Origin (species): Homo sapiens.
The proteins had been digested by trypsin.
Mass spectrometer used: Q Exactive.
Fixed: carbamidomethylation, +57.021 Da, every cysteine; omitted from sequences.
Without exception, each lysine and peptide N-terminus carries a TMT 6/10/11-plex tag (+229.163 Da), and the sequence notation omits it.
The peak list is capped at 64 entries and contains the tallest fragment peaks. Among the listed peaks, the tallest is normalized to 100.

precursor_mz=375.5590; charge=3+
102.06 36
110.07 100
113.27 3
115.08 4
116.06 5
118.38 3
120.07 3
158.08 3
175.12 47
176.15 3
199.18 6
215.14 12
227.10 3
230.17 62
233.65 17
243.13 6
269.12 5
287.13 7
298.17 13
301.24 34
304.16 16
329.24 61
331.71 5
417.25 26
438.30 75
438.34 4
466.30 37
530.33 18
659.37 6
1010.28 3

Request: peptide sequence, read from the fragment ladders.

The 3+ precursor ion, m/z 375.5590, has neutral mass 1123.655 Da.

y series, read from the C-terminus, beginning at water plus a proton (19.018):
y1 175.12: +156.10 = R
y2 304.16: +129.04 = E
y3 417.25: +113.09 = L/I
y4 530.33: +113.08 = L/I
y5 659.37: +129.04 = E
From: last y ion; to: whole peptide (MH+); difference: 465.29 = possibly H + V, after taking off the terminal +229.16

Beginning at a proton (1.007), read the b ions from the N-terminus:
b1 329.24: +328.23 = V with the terminal +229.16
b2 466.30: +137.06 = H

Assigned peptide VHELIER, theoretical mass 1123.655 Da. Telling L from I takes more than these masses.

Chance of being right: 99%
Annotated peaks: Imm-E 102.06, Imm-H 110.07, y1 175.12, int. EL-CO 215.14, whole tag 230.17, b2^2 233.65, int. EL 243.13, y2-NH3 287.13, b3^2 298.17, a1 301.24, y2 304.16, b1 329.24, y3 417.25, a2 438.30, b2 466.30, y4 530.33, y5 659.37